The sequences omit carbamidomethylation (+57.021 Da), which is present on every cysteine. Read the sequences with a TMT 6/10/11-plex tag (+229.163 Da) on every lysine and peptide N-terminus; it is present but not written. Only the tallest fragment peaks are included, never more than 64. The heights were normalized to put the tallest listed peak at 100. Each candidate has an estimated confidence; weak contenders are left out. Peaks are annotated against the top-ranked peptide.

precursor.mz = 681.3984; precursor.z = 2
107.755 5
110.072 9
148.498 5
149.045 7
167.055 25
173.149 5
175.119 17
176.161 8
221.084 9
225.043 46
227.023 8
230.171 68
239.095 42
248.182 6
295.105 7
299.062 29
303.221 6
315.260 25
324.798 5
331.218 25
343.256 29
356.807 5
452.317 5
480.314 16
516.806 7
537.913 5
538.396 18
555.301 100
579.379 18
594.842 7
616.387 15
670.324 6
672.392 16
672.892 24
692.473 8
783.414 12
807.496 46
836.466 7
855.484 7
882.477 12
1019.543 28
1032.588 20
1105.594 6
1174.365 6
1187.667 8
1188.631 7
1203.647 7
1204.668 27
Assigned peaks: 175.119 -> y1+ | 555.301 -> y5+ | 670.324 -> y6+ | 783.414 -> y7+ | 882.477 -> y8+ | 1019.543 -> y9+ | 343.256 -> b1+ | 480.314 -> b2+ | 579.379 -> b3+ | 692.473 -> b4+ | 807.496 -> b5+ | 1187.667 -> b9+ | 315.260 -> a1+ | 452.317 -> a2+ | 672.392 -> p-H2O++ | 672.892 -> p-NH3++ | 110.072 -> imm(H) | 230.171 -> intact tag
Top candidate: IHVIDHSGVR
Confidence in the match: 99%
Chemical formula: C57[13C]4H101N18[15N]O16 | Bonds covered: 6 of 9 | Protein's organism: Mus musculus | Neutral mass: 1360.782 Da | Order taken from the database: H6-V9

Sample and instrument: Taxonomy: Mus musculus. Experimental condition: material: brain; tmt mix: wobbler and wild type; fraction: 12. Digestion: trypsin. MS/MS acquired on Q Exactive.